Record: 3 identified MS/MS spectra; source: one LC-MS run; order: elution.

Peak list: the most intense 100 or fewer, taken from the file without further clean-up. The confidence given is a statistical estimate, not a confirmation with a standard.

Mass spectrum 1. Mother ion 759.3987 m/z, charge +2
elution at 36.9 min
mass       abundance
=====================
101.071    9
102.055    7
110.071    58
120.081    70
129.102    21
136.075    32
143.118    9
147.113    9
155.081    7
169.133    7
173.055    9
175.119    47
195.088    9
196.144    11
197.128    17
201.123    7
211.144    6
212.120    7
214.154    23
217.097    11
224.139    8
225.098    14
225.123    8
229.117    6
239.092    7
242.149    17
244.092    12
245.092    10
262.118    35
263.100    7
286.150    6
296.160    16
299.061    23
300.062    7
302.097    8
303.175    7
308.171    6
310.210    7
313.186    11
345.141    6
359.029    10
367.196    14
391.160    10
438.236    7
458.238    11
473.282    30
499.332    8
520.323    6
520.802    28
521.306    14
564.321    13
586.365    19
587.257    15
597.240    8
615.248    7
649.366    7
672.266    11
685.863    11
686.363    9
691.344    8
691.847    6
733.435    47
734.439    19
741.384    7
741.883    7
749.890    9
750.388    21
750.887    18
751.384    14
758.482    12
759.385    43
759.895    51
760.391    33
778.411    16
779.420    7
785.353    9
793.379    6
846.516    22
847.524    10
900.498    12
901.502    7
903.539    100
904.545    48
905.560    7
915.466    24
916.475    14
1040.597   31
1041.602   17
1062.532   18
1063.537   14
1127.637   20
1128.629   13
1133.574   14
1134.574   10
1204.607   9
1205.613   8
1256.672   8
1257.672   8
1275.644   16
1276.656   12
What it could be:
1. FNESHGIFLGLQR (prob. 0.99)
Mass error: +2.8 ppm | Explained intensity: 53% | Stretches of unproven order: G10-L11
Explained peaks: 101.071 is imm(Q) | 102.055 is imm(E) | 110.071 is imm(H) | 120.081 is imm(F) | 175.119 is y1 | 195.088 is int. HG | 225.098 is int. SH | 244.092 is int. NE | 245.092 is b2-NH3 | 262.118 is b2 | 286.150 is y2-NH3 | 303.175 is y2 | 308.171 is int. HGI | 391.160 is b3 | 473.282 is y4 | 520.802 is y9^2+ | 521.306 is y9^2+ M+1 | 564.321 is y10^2+ | 586.365 is y5 | 587.257 is a5 | 597.240 is b5-H2O | 615.248 is b5 | 672.266 is b6 | 685.863 is y12^2+ | 686.363 is y12^2+ M+1 | 733.435 is y6 | 734.439 is y6 M+1 | 750.388 is precursor-H2O^2+ | 750.887 is precursor-H2O^2+ M+1 | 751.384 is precursor-H2O^2+ M+2 | 785.353 is b7 | 846.516 is y7 | 847.524 is y7 M+1 | 903.539 is y8 | 904.545 is y8 M+1 | 1040.597 is y9 | 1041.602 is y9 M+1 | 1127.637 is y10 | 1256.672 is y11 | 1257.672 is y11 M+1
Another precursor seems to contribute: QLAAAFHEEFVVR (2+), giving 242.149 is b2 | 313.186 is b3 | 520.323 is y4 | 649.366 is y5 | 778.411 is y6 | 915.466 is y7 | 1062.532 is y8 | 1133.574 is y9 | 1204.607 is y10 | 1275.644 is y11

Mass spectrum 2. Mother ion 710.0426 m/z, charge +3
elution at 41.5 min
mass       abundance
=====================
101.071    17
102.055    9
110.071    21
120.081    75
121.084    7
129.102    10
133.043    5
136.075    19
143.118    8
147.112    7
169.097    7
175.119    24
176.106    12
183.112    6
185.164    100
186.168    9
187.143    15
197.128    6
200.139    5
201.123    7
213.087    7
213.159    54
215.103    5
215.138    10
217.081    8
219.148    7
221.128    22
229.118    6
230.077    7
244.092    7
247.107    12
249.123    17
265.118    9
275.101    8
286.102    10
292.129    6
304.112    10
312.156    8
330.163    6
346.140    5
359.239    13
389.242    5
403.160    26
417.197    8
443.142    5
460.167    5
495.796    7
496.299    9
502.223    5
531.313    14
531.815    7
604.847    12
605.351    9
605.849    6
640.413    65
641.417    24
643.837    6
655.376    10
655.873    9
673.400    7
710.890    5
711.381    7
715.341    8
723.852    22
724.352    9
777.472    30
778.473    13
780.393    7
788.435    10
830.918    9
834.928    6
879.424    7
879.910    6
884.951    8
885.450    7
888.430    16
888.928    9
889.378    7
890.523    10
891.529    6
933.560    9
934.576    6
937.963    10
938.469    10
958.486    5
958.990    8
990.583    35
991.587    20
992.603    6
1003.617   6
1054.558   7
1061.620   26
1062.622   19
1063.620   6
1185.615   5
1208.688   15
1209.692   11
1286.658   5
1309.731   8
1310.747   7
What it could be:
1. IVFTDNETFAGGVHPAIALR (prob. 0.99)
Mass error: -2.5 ppm | Explained intensity: 61% | Stretches of unproven order: I1-V2, T4-E7, G12-V13, P15-I17, A18-L19
Explained peaks: 102.055 is imm(E) | 110.071 is imm(H) | 120.081 is imm(F) | 121.084 is imm(F) M+1 | 169.097 is int. PA | 175.119 is y1 | 185.164 is a2 | 186.168 is a2 M+1 | 213.159 is b2 | 217.081 is int. TD | 221.128 is int. FT-CO | 230.077 is int. DN | 244.092 is int. NE | 249.123 is int. FT | 359.239 is y3 | 389.242 is y7^2+ | 460.167 is int. TDNE | 495.796 is y10^2+ | 496.299 is y10^2+ M+1 | 531.313 is y11^2+ | 531.815 is y11^2+ M+1 | 604.847 is y12^2+ | 605.351 is y12^2+ M+1 | 605.849 is y12^2+ M+2 | 640.413 is y6 | 641.417 is y6 M+1 | 655.376 is y13^2+ | 655.873 is y13^2+ M+1 | 777.472 is y7 | 778.473 is y7 M+1 | 884.951 is y17^2+ | 885.450 is y17^2+ M+1 | 933.560 is y9 | 958.486 is y18^2+ | 958.990 is y18^2+ M+1 | 990.583 is y10 | 991.587 is y10 M+1 | 1061.620 is y11 | 1062.622 is y11 M+1 | 1063.620 is y11 M+2 | 1208.688 is y12 | 1209.692 is y12 M+1 | 1309.731 is y13

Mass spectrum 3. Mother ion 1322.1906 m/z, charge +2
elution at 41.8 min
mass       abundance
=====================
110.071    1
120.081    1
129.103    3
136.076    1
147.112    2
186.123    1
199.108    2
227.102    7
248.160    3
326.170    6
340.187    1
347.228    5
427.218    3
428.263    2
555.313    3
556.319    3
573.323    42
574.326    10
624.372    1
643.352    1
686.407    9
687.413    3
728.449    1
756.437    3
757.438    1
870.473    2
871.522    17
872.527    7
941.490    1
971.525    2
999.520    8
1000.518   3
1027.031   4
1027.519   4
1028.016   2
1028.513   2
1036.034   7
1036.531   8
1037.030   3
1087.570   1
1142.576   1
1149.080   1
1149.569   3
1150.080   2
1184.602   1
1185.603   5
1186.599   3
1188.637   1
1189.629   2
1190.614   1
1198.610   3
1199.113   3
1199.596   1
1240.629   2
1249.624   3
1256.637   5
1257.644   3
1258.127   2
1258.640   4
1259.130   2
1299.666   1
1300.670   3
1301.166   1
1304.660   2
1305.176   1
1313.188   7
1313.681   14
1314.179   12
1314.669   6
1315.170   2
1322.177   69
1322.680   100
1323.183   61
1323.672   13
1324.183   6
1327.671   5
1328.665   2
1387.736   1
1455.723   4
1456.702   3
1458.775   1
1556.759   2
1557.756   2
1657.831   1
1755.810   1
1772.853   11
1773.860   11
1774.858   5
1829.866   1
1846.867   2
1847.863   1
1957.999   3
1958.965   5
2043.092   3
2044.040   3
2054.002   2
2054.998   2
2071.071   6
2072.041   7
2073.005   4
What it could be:
1. RSALQSINEWAAQTTDGKLPEVTK (prob. 0.99)
Mass error: +0.1 ppm | Explained intensity: 48% | Stretches of unproven order: R1-L4, P20-E21
Explained peaks: 129.103 is y1-H2O | 147.112 is y1 | 186.123 is int. GK | 199.108 is int. PE-CO | 227.102 is int. PE | 248.160 is y2 | 326.170 is int. PEV | 340.187 is int. LPE | 347.228 is y3 | 427.218 is int. PEVT | 428.263 is b4 | 555.313 is y5-H2O | 556.319 is b5 | 573.323 is y5 | 574.326 is y5 M+1 | 643.352 is b6 | 686.407 is y6 | 687.413 is y6 M+1 | 756.437 is b7 | 757.438 is b7 M+1 | 870.473 is b8 | 871.522 is y8 | 872.527 is y8 M+1 | 971.525 is a9 | 999.520 is b9 | 1000.518 is b9 M+1 | 1027.031 is b19-H2O^2+ | 1027.519 is b19-NH3^2+ | 1028.016 is b19-NH3^2+ M+1 | 1028.513 is b19-NH3^2+ M+2 | 1036.034 is b19^2+ | 1036.531 is b19^2+ M+1 | 1037.030 is b19^2+ M+2 | 1149.080 is b21^2+ | 1185.603 is b10 | 1186.599 is b10 M+1 | 1188.637 is y11 | 1198.610 is b22^2+ | 1199.113 is b22^2+ M+1 | 1240.629 is b23-NH3^2+ | 1256.637 is b11 | 1257.644 is b11 M+1 | 1258.640 is b11 M+2 | 1299.666 is y12-NH3 | 1313.188 is precursor-H2O^2+ | 1313.681 is precursor-NH3^2+ | 1314.179 is precursor-NH3^2+ M+1 | 1327.671 is b12 | 1328.665 is b12 M+1 | 1387.736 is y13 | 1455.723 is b13 | 1458.775 is y14 | 1556.759 is b14 | 1557.756 is b14 M+1 | 1657.831 is b15 | 1755.810 is b16-NH3 | 1772.853 is b16 | 1773.860 is b16 M+1 | 1774.858 is b16 M+2 | 1829.866 is b17 | 2054.002 is b19-NH3 | 2054.998 is b19-NH3 M+1 | 2071.071 is b19

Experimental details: Sample species: Homo sapiens. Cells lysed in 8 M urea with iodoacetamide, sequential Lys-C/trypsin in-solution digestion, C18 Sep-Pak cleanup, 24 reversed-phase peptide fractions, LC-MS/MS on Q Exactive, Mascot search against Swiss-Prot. Conditions of this sample: run type: fraction series; strain: MHCC97H; material: cells; health: hepatocellular carcinoma; method: Q Exactive, data-dependent LC-MS/MS. MS/MS fragmentation: HCD.